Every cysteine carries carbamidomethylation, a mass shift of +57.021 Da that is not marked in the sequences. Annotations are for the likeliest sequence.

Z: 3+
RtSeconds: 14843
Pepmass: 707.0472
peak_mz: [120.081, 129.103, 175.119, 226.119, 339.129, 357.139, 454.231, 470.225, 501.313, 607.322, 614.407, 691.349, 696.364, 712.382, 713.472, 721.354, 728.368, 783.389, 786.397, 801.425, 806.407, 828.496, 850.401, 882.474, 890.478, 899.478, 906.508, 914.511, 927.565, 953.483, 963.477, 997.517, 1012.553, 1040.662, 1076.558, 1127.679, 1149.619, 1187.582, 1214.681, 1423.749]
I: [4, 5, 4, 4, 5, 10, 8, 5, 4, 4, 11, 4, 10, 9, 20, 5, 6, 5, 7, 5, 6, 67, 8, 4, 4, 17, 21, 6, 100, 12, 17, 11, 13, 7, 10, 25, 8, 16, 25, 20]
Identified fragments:
y6 721.35
y7 +E 850.40
y8 +L 963.48
y9 +L 1076.56
y10^2+ +H 607.32
y12 +PL 1423.75
y12^2+ 712.38
y15^2+ +QLD 890.48
b6 696.36
b8 +PL 906.51
y1-18 129.10
y7-64 786.40
y8-64 899.48
y10-64 1149.62
b2-17 226.12
int. PQLD 454.23
Sequence: KNPQLDPLHLLEAM(ox)LQDK (good)
Chemical formula: C93H155N25O29S | Calculated monoisotopic mass: 2118.1143 Da | Error: +2.6 ppm | Cleavages seen: 7 of 17 | From protein: Heat shock protein, putative (BN1205_076550, A0A0F7V187) | Residues: 25-42 | Taxon: Toxoplasma gondii

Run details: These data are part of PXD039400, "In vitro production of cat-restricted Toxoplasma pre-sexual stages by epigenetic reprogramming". The study's record names Homo sapiens and Toxoplasma gondii RH. Conditions of this sample: strain: RH AP2XII-1 mAID / AP2XI-2 mAID; material: infected human foreskin fibroblast cells; genotype: AP2XII-1 and AP2XI-2 conditional double knockdown (auxin-inducible degron); treatment: indole-3-acetic acid (AP2 depletion); time: 48 h; medium: DMEM with 10% fetal bovine serum. Proteolysis was carried out with trypsin. The instrument in this experiment was Q Exactive HF.